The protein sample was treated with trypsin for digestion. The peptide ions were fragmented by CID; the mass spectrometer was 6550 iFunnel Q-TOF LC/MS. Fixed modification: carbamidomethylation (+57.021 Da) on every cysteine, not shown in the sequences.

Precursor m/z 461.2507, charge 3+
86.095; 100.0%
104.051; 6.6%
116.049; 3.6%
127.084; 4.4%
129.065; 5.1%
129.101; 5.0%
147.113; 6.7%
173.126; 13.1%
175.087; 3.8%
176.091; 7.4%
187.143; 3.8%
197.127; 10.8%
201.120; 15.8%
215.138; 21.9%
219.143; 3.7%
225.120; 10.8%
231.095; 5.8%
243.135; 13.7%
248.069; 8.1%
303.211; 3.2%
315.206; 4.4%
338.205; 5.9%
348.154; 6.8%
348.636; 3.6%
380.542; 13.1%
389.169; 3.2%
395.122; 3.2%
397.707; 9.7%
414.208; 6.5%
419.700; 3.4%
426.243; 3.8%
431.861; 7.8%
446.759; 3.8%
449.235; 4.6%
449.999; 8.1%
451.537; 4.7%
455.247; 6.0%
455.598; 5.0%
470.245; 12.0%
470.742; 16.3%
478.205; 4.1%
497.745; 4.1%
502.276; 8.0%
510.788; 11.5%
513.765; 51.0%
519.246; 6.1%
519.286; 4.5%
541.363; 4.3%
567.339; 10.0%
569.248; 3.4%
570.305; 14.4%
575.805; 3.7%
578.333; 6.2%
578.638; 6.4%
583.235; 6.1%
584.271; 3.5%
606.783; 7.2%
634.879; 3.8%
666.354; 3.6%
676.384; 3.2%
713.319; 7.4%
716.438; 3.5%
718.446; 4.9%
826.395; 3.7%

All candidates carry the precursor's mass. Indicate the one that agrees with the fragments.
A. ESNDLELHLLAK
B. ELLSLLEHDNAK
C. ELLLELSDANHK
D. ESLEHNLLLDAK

ELLSLLEHDNAK, listed as B. Number of matched b and y ions: 1 for A, 8 for B, 5 for C and 1 for D.

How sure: confident
Marked peaks: 86.095 = immonium L/I, 129.101 = y1-H2O, 147.113 = y1, 201.120 = y2-NH3, 215.138 = a2, 225.120 = b2-H2O, 243.135 = b2, 338.205 = b3-H2O, 348.154 = y6-H2O(2+), 455.247 = precursor-H2O(3+), 470.245 = y8(2+), 513.765 = y9(2+), 570.305 = y10(2+), 584.271 = y5, 713.319 = y6, 826.395 = y7